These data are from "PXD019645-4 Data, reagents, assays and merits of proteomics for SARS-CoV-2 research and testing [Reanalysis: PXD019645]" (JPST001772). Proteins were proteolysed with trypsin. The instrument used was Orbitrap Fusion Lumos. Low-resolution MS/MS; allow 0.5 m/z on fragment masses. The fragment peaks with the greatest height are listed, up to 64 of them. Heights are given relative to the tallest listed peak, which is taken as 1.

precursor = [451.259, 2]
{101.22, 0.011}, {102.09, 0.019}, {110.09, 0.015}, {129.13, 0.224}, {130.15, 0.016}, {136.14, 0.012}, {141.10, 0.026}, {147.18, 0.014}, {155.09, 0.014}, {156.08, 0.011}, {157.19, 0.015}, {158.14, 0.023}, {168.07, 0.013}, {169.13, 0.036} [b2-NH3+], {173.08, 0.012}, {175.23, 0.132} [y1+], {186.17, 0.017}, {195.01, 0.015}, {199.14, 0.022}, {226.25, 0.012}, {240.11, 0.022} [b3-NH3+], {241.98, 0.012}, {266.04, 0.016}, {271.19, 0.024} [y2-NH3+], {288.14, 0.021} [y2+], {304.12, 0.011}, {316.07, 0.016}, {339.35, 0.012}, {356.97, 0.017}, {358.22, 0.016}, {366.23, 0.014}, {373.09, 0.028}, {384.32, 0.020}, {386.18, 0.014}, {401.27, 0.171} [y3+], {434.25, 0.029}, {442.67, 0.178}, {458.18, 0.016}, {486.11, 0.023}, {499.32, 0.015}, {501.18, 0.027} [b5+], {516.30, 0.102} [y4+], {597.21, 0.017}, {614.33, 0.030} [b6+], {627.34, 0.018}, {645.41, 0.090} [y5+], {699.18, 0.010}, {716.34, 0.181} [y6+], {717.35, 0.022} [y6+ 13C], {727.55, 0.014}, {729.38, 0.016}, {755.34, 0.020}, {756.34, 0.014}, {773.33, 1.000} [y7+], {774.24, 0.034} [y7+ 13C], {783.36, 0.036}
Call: KGAEDLLR (prob. 99%)
Modifications: none | Chemical formula: C38H68N12O13 | Calculated monoisotopic mass: 900.5029 Da | Bonds covered: 7 of 7 | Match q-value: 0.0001 | Residues the ladder does not order: none